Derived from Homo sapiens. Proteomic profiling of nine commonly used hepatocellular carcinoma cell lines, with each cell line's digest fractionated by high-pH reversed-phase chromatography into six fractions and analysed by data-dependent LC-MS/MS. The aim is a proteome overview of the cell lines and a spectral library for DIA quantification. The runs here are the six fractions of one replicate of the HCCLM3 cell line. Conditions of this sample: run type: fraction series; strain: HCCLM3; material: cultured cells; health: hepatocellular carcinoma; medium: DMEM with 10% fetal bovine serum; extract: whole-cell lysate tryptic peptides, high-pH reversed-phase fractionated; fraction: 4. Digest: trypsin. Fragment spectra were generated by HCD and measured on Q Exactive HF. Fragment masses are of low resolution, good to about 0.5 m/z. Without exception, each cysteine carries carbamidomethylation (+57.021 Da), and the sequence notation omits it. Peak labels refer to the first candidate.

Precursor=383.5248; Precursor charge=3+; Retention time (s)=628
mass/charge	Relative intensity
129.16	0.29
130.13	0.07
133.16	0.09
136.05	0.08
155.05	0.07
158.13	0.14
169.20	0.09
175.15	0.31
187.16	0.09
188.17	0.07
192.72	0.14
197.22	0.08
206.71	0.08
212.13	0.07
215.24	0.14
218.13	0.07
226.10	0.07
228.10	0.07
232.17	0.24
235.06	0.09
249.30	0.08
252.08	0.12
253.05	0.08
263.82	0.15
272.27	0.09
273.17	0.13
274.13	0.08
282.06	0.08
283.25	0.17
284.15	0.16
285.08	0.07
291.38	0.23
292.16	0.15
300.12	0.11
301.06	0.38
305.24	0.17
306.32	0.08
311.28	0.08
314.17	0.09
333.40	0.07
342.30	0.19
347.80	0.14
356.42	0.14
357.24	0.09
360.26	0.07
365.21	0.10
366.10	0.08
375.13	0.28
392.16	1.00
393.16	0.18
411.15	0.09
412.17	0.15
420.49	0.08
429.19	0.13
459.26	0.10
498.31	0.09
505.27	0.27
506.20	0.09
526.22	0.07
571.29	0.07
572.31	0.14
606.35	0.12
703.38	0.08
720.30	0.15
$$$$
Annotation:
- 175.15: y(1) +R
- 232.17: y(2) +G
- 392.16: y(3) +C
- 505.27: y(4) +I
- 606.35: y(5) +T
- 720.30: y(6) +N
- 272.27: b(4)^2+
- 459.26: b(7)^2+ +TIC
- 158.13: y(1)-NH3
- 375.13: y(3)-NH3
- 412.17: b(3)-NH3
- 526.22: b(4)-NH3
- 429.19: b(3) or y(7)^2+
- 136.05: imm(Y)
- 393.16: y(3) 13C
- 506.20: y(4) 13C
Leading candidate: KYHNTICGR
Assignment confidence: confident, 99%
Competing matches: n/a
Monoisotopic mass: 1147.5557 Da
Error: -2.7 ppm
Bond coverage: 6 of 8
Residues whose order the peaks leave open: K1-H3